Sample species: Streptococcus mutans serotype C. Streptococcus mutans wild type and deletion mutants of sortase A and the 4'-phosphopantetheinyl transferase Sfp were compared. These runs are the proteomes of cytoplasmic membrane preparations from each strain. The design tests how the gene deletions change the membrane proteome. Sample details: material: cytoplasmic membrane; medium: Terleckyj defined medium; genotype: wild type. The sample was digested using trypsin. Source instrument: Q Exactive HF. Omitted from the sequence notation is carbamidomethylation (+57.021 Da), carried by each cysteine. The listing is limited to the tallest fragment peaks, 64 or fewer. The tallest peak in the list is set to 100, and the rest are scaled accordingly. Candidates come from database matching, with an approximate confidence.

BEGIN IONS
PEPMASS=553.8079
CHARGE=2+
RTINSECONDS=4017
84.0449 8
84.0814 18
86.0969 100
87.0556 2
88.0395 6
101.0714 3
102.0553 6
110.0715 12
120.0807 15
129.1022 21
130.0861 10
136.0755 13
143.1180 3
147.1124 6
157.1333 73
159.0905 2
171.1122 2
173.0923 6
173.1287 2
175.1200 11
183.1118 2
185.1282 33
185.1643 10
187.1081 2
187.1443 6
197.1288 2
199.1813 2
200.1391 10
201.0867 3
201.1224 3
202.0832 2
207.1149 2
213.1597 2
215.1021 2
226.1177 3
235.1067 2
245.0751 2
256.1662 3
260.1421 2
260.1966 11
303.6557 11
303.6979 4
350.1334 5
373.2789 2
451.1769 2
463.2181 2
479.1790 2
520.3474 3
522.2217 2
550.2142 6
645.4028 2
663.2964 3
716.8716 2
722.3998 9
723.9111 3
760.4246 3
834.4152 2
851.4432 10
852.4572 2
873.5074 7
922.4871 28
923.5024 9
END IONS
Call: ALAESDFILK, very high
Monoisotopic mass: 1105.6019 Da | Bond coverage: 7 of 9 | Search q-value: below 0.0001 | Source protein: Endonuclease MutS2 (mutS2, Q8DSD1) | Species: Streptococcus mutans | Residues whose order the peaks leave open: A1-L2, S5-D6
Peak assignments:
Imm-E-H2O	84.0449
Imm-K-NH3	84.0814
Imm-L/I	86.0969
Imm-D	88.0395
Imm-E	102.0553
Imm-F	120.0807
y1-H2O	129.1022
y1-NH3	130.0861
y1	147.1124
a2	157.1333
AE-CO internal	173.0923
b2	185.1282
AE internal	201.0867
b3	256.1662
y2	260.1966
SDF internal	350.1334
y3	373.2789
SDFI internal	463.2181
ESDF internal	479.1790
y4	520.3474
y6	722.3998
y7-NH3	834.4152
y7	851.4432
y8	922.4871